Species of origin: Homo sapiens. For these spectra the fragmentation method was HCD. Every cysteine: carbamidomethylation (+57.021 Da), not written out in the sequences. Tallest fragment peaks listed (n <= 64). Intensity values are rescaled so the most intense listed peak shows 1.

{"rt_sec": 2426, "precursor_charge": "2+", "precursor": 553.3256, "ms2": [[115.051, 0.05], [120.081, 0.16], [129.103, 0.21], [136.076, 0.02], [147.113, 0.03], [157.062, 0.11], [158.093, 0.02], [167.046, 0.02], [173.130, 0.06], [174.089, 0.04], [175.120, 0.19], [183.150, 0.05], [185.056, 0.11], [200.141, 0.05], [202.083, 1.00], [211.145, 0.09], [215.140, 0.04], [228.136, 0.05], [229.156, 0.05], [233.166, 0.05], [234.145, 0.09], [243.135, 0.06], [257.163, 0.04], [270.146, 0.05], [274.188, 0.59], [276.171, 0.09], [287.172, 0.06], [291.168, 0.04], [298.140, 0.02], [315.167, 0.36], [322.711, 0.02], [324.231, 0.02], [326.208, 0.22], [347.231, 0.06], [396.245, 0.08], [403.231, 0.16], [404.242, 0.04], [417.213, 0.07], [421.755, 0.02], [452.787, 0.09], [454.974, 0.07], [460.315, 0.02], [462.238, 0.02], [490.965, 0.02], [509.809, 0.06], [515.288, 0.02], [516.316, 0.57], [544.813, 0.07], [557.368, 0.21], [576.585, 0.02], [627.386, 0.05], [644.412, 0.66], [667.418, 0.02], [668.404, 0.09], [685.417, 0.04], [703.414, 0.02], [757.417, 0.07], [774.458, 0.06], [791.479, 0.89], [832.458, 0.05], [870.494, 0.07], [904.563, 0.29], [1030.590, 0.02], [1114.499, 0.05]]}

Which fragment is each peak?
175.120: y1 +R, 274.188: y2 +V, 403.231: y3 +E, 516.316: y4 +L, 644.412: y5 +K, 322.711: y5²⁺, 791.479: y6 +F, 396.245: y6²⁺, 904.563: y7 +L, 452.787: y7²⁺, 509.809: y8²⁺ +N, 202.083: b2 +SN, 315.167: b3 +L, 462.238: b4 +F, 703.414: b6 +KL, 832.458: b7 +E, 158.093: y1-NH3, 257.163: y2-NH3, 627.386: y5-NH3, 774.458: y6-NH3, 185.056: b2-NH3, 298.140: b3-NH3, 174.089: a2, 287.172: a3, 544.813: parent-NH3²⁺, 200.141: int NL-CO, 215.140: int LE-CO, 228.136: int NL, 243.135: int LE, 276.171: int FK, 120.081: F immonium

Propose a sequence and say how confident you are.
#1 SNLFKLEVR [high, 99%]

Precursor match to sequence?
Theoretical m/z = 553.3218, thus error = +6.8 ppm.

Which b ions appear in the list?
b2, b3, b4, b6 and b7.